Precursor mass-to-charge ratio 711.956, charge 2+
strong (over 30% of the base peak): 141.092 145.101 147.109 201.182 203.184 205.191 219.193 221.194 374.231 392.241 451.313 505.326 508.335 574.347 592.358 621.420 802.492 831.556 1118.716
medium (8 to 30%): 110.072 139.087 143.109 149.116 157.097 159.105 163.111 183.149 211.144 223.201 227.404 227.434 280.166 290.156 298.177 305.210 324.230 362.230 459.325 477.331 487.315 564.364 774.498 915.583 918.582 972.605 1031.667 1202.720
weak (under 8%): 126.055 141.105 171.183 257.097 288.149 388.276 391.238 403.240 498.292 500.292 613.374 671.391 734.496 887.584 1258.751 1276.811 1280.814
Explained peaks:
451.313  y1 +K[+304.2054]
508.335  y2 +G
621.420  y3 +I
734.496  y4 +I
831.556  y5 +P
918.582  y6 +S
1031.667  y7 +L
392.241  b1 +[+304.2054]-S
505.326  b2 +L
592.358  b3 +S
802.492  b5 +PI
915.583  b6 +I
972.605  b7 +G
487.315  b2-H2O
574.347  b3-H2O
671.391  b4-H2O
477.331  a2
564.364  a3
774.498  a5
887.584  a6
183.149  int(PI-CO)
211.144  int(PI)
280.166  int(LSP-H2O)
298.177  int(LSP)
305.210  whole tag
Match: [+304.2054]-SLSPIIGK[+304.2054] [almost certain]
PTMs: an iTRAQ 8-plex tag on the N-terminus and an iTRAQ 8-plex tag on K8
Formula: C51[13C]14H115N15[15N]2O17
Monoisotopic mass: 1421.9067 Da
Matched intensity: 50%
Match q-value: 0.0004
Observed mass: 1421.897 Da
Stretches of unproven order: none

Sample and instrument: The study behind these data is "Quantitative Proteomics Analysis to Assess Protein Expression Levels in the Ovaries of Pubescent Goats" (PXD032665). In terms of species, the sample is from Capra hircus. Digestion was done with trypsin. The data come from Q Exactive HF.